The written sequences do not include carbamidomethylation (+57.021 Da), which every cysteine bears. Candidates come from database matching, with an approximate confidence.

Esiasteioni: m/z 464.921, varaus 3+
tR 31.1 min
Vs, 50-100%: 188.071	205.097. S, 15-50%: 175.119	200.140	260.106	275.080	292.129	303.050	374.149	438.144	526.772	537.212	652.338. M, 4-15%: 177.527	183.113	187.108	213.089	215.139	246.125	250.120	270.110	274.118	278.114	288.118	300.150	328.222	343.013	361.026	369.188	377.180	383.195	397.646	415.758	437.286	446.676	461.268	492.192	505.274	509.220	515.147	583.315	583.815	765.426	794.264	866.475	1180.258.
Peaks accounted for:
* 200.140 = a2
* 652.338 = y5
* 526.772 = y9++
* 175.119 = y1
* 377.180 = y3
* 505.274 = y4
* 866.475 = y7
* 583.815 = y10++ 13C
* 765.426 = y6
* 583.315 = y10++
* 270.110 = internal GET-H2O
* 288.118 = internal GET
Hits: {"NLLGETIFKSDR": "firm, 99%"}
Modified residues: none | Molecular formula: C61H101N17O20 | Intensity explained: 27% | Backbone bonds with an ion: 8 of 11 | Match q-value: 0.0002 | Residues the ladder does not order: N1-L2, G4-E5, S10-D11

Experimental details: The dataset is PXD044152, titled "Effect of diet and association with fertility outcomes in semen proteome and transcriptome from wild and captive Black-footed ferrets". The sample was obtained from Mustela nigripes. Semen from wild and captive black-footed ferrets kept on different diets (wild prairie dog diet, control horsemeat diet, vitamin E supplemented diet, carcass diet) was profiled by proteomics and transcriptomics to explore links between diet, captivity and fertility. For proteomics, semen from animals of the same diet group was pooled because protein amounts were small. Experimental condition: material: semen (pooled by diet group); method: C18 nanoLC 60 min, Orbitrap Exploris 480, data-dependent acquisition. The peptides result from digestion with trypsin.